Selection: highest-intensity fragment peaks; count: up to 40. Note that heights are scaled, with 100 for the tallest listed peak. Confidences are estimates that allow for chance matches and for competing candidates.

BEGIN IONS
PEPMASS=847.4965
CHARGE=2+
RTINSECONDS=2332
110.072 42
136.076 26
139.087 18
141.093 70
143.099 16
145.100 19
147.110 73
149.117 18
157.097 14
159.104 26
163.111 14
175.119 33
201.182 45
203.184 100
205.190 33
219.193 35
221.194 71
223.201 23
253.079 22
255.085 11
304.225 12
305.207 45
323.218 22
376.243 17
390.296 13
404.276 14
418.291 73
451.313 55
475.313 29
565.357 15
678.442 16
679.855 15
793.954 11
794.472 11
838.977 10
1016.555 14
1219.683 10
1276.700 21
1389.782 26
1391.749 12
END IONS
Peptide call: (itraq8)-LGPSLEDINK(itraq8)
Assignment confidence: 99%
Precursor mass error: -5.1 ppm; Share of listed intensity explained: 22%; Cleavages seen: 5 of 9; Protein's organism: Penaeus vannamei; Neutral mass: 1692.978 Da; Peptide ends: one end was not made by the enzyme; Order not shown by the fragments: P3-D7
Identified fragments:
390.30 → a1
418.29 → b1
451.31 → y1
475.31 → b2
565.36 → y2
678.44 → y3
838.98 → prec-NH3 2+
1016.56 → b7
1219.68 → y8
1276.70 → y9

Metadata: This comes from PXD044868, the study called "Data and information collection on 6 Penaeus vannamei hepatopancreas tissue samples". The sample was taken from Penaeus vannamei. The sample: material: hepatopancreas; treatment: white spot syndrome virus infection; time: 12 h post infection. The sample was digested using trypsin. Which instrument? Q Exactive HF.